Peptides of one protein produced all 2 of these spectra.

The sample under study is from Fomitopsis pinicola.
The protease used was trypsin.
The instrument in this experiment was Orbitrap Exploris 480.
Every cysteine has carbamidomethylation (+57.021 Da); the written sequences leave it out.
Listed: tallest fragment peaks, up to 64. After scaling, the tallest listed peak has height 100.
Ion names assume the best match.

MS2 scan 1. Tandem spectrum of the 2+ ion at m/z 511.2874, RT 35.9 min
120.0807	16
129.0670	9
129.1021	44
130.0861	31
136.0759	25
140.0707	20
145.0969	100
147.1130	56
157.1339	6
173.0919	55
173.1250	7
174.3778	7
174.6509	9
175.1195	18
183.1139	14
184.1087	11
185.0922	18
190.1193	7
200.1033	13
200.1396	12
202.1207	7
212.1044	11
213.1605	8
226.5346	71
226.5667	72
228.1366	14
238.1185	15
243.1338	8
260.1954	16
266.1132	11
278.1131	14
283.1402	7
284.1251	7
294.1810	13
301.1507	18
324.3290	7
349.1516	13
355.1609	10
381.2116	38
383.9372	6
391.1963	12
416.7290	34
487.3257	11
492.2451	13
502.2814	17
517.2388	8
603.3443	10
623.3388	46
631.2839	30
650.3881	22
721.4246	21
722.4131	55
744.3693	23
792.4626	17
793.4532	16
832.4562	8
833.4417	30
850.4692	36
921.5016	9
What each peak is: y1-H2O = 129.10, y1-NH3 = 130.09, imm Y = 136.08, y1 = 147.11, a2 = 202.12, b2-H2O = 212.10, y2 = 260.20, b3-H2O = 283.14, b3-NH3 = 284.13, b3 = 301.15, int. AYN = 349.15, b4-NH3 = 355.16, int. YNL = 391.20, y4 = 487.33, precursor-H2O++ = 502.28, b5-H2O = 517.24, b6-H2O = 631.28, y5 = 650.39, y6 = 721.42, b7-H2O = 744.37, y7 = 792.46
Candidate peptides:
- QTAAYNLIK | 99%
Probably co-isolated: TAQVIESFK, charge 2, m/z 511.78; its peaks: b2 = 173.09, y2 = 294.18, y3 = 381.21, y5 = 623.34, y6 = 722.41, y7 = 850.47, y8 = 921.50

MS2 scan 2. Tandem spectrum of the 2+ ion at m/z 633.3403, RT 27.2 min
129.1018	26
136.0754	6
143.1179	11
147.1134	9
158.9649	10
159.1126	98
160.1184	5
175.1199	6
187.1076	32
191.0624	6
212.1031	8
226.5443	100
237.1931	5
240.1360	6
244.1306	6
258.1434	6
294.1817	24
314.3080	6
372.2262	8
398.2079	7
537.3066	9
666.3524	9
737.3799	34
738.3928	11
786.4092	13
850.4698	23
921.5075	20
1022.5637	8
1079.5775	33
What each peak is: y1-H2O = 129.10, y1 = 147.11, a2 = 159.11, b2 = 187.11, int. EK-H2O = 240.14, b3 = 244.13, int. EK = 258.14, y2 = 294.18, b5-H2O = 398.21, y4 = 537.31, y5 = 666.35, y6 = 737.38, y7 = 850.47, y8 = 921.51, y9 = 1022.56, y10 = 1079.58
Candidate peptides:
- SVGTAIAEKDFK | 99%

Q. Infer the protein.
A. ATP-dependent 6-phosphofructokinase (FOMPIDRAFT_1026181, S8DTB5, Fomitopsis schrenkii).

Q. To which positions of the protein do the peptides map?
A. QTAAYNLIK (139-147), SVGTAIAEKDFK (398-409).

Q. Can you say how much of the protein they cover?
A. The protein has 814 residues and they cover 21 of them (3%).